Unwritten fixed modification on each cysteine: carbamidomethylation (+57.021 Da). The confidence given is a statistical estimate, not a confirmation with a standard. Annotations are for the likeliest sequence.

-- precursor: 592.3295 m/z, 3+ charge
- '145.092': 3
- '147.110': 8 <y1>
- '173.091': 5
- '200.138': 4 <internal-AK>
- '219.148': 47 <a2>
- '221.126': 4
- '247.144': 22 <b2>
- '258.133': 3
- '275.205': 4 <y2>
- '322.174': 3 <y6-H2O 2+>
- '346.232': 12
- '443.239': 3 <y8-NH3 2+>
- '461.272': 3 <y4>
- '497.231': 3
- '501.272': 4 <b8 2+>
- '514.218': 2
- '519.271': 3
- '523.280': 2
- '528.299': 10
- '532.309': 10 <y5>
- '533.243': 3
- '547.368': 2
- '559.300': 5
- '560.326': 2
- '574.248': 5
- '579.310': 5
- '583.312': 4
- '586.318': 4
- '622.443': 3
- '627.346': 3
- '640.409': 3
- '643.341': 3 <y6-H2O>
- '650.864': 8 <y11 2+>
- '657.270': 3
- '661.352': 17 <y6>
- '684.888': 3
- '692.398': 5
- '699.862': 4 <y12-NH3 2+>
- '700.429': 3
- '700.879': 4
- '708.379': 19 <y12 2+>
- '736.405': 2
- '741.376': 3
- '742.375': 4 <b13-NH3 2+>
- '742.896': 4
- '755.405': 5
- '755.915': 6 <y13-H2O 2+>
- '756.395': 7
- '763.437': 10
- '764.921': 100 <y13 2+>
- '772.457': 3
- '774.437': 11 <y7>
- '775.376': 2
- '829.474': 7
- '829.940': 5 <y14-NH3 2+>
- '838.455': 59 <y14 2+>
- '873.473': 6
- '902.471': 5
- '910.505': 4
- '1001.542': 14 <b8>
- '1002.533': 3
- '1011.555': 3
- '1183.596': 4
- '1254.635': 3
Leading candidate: VFLDRLEQIEADAKK
Probability correct: 0.99
Close rivals: n/a
Molecular formula: C79H131N21O25 | Precursor mass error: +2.3 ppm | Intensity explained: 67% | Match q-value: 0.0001 | Organism: Toxoplasma gondii | Precursor neutral mass: 1773.967 Da | Order not fixed by the main ion series: R5-Q8, D12-A13

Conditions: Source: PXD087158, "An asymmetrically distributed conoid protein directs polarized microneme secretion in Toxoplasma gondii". The sample material stems from Toxoplasma gondii ME49. Experimental condition: extract: streptavidin enrichment of biotinylated proteins, in-gel tryptic digest. The sample was digested using trypsin.